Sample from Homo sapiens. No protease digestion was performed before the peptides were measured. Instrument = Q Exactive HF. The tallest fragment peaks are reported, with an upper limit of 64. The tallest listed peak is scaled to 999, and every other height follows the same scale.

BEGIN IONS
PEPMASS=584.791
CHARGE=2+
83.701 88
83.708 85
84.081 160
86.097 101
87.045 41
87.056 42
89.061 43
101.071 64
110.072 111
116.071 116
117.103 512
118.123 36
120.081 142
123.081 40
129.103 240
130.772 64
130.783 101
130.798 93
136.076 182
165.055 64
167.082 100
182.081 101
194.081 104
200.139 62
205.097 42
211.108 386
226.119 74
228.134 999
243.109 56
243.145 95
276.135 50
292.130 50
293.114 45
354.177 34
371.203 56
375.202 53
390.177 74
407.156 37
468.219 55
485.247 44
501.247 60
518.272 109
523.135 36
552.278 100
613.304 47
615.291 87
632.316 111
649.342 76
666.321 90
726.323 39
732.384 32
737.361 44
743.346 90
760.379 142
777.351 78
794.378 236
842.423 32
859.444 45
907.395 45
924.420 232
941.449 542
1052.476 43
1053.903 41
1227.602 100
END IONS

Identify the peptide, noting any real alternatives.
VQFGANKNQY
Estimated confidence: 0.99

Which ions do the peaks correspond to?
- immonium K-NH3, 84.081
- immonium N, 87.056
- immonium Q, 101.071
- immonium F, 120.081
- immonium Y, 136.076
- y1, 182.081
- a2, 200.139
- FG internal, 205.097
- b2-NH3, 211.108
- b2, 228.134
- NQ internal, 243.109
- NK internal, 243.145
- QF internal, 276.135
- y2-H2O, 292.130
- y2-NH3, 293.114
- KNQ internal, 371.203
- b3, 375.202
- FGAN internal, 390.177
- y3-NH3, 407.156
- b5-H2O, 485.247
- y4, 552.278
- y5, 666.321
- y6, 737.361
- y7-NH3, 777.351
- y7, 794.378
- b8-NH3, 842.423
- b8, 859.444
- y8-NH3, 924.420
- y8, 941.449
- y9-NH3, 1052.476

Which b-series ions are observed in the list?
b2, b3 and b8.

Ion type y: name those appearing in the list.
y1, y4, y5, y6, y7 and y8.

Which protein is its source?
Ubiquitin-conjugating enzyme E2 Q2 (UBE2Q2, Q8WVN8), residues 337 to 346.

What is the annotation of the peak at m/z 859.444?
The m/z 859.444 peak is b8, meaning the first 8 residues (VQFGANKN), charge 1+.